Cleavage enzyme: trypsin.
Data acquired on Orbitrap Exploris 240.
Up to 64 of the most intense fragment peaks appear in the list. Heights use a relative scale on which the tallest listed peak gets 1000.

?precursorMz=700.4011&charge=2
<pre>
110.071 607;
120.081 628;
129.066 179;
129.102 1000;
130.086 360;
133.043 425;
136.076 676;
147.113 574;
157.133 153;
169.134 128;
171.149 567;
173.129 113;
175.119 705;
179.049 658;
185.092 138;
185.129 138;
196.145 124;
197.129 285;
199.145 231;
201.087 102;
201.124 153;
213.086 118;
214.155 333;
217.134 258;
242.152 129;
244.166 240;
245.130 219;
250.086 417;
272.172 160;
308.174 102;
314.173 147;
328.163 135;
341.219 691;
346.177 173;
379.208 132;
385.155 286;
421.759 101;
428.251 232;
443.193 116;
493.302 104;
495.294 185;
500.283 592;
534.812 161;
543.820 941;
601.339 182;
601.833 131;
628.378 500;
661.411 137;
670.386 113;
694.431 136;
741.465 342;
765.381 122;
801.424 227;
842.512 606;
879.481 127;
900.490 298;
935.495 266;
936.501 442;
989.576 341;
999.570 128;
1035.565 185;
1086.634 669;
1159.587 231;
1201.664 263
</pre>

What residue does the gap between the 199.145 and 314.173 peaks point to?
The gap comes to 115.028. The residue that fits is aspartate (D), residue mass 115.027.

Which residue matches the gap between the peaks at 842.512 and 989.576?
The difference is 147.064, which corresponds to phenylalanine (F), residue mass 147.068.

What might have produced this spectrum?
VVDPFTIKPLDR
Chance of being right: 0.99

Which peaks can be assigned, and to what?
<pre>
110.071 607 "none";
120.081 628 "immonium F";
129.066 179 "none";
129.102 1000 "none";
130.086 360 "none";
133.043 425 "none";
136.076 676 "none";
147.113 574 "none";
157.133 153 "none";
169.134 128 "none";
171.149 567 "a2";
173.129 113 "none";
175.119 705 "y1";
179.049 658 "none";
185.092 138 "none";
185.129 138 "none";
196.145 124 "none";
197.129 285 "none";
199.145 231 "b2";
201.087 102 "none";
201.124 153 "none";
213.086 118 "none";
214.155 333 "none";
217.134 258 "none";
242.152 129 "none";
244.166 240 "none";
245.130 219 "none";
250.086 417 "none";
272.172 160 "none";
308.174 102 "none";
314.173 147 "b3";
328.163 135 "none";
341.219 691 "none";
346.177 173 "internal PFT";
379.208 132 "none";
385.155 286 "none";
421.759 101 "y7²⁺";
428.251 232 "none";
443.193 116 "none";
493.302 104 "none";
495.294 185 "y8²⁺";
500.283 592 "y4";
534.812 161 "y9-H2O²⁺";
543.820 941 "y9²⁺";
601.339 182 "y10²⁺";
601.833 131 "none";
628.378 500 "y5";
661.411 137 "none";
670.386 113 "none";
694.431 136 "none";
741.465 342 "y6";
765.381 122 "none";
801.424 227 "none";
842.512 606 "y7";
879.481 127 "none";
900.490 298 "none";
935.495 266 "none";
936.501 442 "none";
989.576 341 "y8";
999.570 128 "none";
1035.565 185 "none";
1086.634 669 "y9";
1159.587 231 "none";
1201.664 263 "y10"
</pre>
Likely also present: QIC(cam)VVMLESPPK, 2+, precursor 700.86. Ions: y1 at 147.113 | b2 at 242.152 | y2 at 244.166 | y3 at 341.219 | y4 at 428.251 | y7 at 801.424 | y8 at 900.490 | y10 at 1159.587